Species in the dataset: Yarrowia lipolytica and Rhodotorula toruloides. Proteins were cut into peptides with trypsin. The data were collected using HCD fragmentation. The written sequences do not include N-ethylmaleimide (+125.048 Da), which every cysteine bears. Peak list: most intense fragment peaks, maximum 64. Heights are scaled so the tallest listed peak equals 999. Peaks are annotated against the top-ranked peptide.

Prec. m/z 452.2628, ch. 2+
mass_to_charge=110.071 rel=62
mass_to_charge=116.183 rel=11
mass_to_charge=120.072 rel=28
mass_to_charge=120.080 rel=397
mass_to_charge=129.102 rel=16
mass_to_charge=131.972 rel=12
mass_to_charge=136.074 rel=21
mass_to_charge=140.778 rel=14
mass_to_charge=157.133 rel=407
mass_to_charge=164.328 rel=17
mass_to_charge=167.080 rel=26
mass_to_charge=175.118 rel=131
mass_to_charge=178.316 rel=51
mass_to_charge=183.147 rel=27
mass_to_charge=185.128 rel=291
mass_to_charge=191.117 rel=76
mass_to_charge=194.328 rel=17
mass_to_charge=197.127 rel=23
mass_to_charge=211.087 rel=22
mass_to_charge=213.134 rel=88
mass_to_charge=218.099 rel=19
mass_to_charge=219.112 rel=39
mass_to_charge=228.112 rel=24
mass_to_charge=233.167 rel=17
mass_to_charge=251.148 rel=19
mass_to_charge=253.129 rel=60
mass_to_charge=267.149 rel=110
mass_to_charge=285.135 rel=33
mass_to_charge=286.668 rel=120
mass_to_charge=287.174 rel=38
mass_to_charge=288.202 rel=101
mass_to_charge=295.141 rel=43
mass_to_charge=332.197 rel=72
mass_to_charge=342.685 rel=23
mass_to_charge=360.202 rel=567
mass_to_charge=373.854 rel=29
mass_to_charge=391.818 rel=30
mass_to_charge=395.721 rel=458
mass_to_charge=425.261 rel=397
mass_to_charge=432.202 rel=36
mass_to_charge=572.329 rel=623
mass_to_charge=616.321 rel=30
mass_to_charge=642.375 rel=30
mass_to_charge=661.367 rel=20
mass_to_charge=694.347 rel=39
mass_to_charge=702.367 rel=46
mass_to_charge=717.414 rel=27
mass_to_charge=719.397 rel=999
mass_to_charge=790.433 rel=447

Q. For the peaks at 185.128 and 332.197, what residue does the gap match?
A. The distance between the peaks is 147.069, which fits the residue mass of phenylalanine (F), 147.068.

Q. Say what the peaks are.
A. 175.118 [y1 +R], 288.202 [y2 +L], 425.261 [y3 +H], 572.329 [y4 +F], 286.668 [y4++], 719.397 [y5 +F], 360.202 [y5++], 790.433 [y6 +A], 395.721 [y6++], 185.128 [b2 +LA], 332.197 [b3 +F], 616.321 [b5 +FH], 702.367 [y5-NH3], 157.133 [a2], 191.117 [AF-CO internal], 219.112 [AF internal], 251.148 [HL internal], 267.149 [FF-CO internal], 285.135 [FH internal], 295.141 [FF internal], 432.202 [FFH internal], 110.071 [H immonium], 120.080 [F immonium]

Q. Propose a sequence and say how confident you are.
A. {"LAFFHLR": "secure"}

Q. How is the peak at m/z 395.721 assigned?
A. The identity of the m/z 395.721 peak is y6++: the last 6 residues (AFFHLR), charge 2+.